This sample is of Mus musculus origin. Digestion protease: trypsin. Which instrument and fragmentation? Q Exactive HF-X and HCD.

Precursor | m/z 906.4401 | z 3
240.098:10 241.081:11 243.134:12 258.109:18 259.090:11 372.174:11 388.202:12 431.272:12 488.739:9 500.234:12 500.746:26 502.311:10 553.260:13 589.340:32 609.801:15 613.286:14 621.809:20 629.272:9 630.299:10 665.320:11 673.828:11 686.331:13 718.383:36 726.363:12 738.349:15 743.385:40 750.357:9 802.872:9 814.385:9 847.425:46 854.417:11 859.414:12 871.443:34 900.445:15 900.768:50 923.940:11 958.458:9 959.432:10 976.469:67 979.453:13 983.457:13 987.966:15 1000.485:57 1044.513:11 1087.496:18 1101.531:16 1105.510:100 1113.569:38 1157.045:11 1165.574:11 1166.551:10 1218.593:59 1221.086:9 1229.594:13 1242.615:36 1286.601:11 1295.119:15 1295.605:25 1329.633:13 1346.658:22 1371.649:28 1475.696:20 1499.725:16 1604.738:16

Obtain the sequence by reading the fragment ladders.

Precursor m/z 906.4401, charge 3+, neutral mass 2716.298 Da.

y series read C-terminus first; origin at water plus a proton (19.018):
y? 431.272: +412.254 = an unassigned stretch
y? 502.311: +71.039 = A
y? 589.340: +87.029 = S
y? 718.383: +129.043 = E
y? 847.425: +129.042 = E
y? 976.469: +129.044 = E
y? 1105.510: +129.041 = E
y? 1218.593: +113.083 = L/I
y? 1346.658: +128.065 = Q
y? 1475.696: +129.038 = E
y? 1604.738: +129.042 = E
Difference between MH+ and the last y ion: 1112.57 = an unassigned stretch

From the N-terminus, the b series, with one proton (1.007) as its origin:
b? 388.202: +387.195 = an unassigned stretch
b? 630.299: +242.097 = a gap consistent with N + Q
b? 743.385: +113.086 = L/I
b? 871.443: +128.058 = Q
b? 1000.485: +129.042 = E
b? 1113.569: +113.084 = L/I
b? 1242.615: +129.046 = E
b? 1371.649: +129.034 = E
b? 1499.725: +128.076 = Q

Partial sequence: (387.195 Da)(242.097 Da)LQELEEQLEEEESA(412.254 Da). Read L as L or I.

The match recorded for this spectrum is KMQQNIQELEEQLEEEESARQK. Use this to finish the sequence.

The gap of 387.195 is KMQ, calculated 387.194.
The gap of 242.097 is QN, calculated 242.102.
The gap of 412.254 is RQK, calculated 412.255.
Calculated mass 2716.297 Da; observed 2716.298 Da.

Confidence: 99%
Identified fragments:
240.098 → internal-QE-H2O
241.081 → internal-EE-H2O
243.134 → internal-EL
258.109 → internal-QE
259.090 → internal-EE
372.174 → internal-ELE
388.202 → b3
431.272 → y3
488.739 → y8++
500.234 → internal-QELE
500.746 → b8++
502.311 → y4
553.260 → y9++
589.340 → y5
609.801 → y10++
621.809 → b10++
630.299 → b5
665.320 → y11-NH3++
673.828 → y11++
686.331 → b11++
718.383 → y6
726.363 → b6-NH3
738.349 → y12++
743.385 → b6
750.357 → b12++
802.872 → y13++
847.425 → y7
854.417 → b7-NH3
859.414 → y14++
871.443 → b7
900.445 → parent-H2O+++
900.768 → parent-NH3+++
923.940 → y15++
958.458 → y8-H2O
959.432 → y8-NH3
976.469 → y8
979.453 → y16-NH3++
983.457 → b8-NH3
987.966 → y16++
1000.485 → b8
1044.513 → y17++
1087.496 → y9-H2O
1101.531 → y18++
1105.510 → y9
1113.569 → b9
1157.045 → y19-NH3++
1218.593 → y10
1221.086 → y20-NH3++
1229.594 → y20++
1242.615 → b10
1286.601 → y21-NH3++
1295.119 → y21++
1329.633 → y11-NH3
1346.658 → y11
1371.649 → b11
1475.696 → y12
1499.725 → b12
1604.738 → y13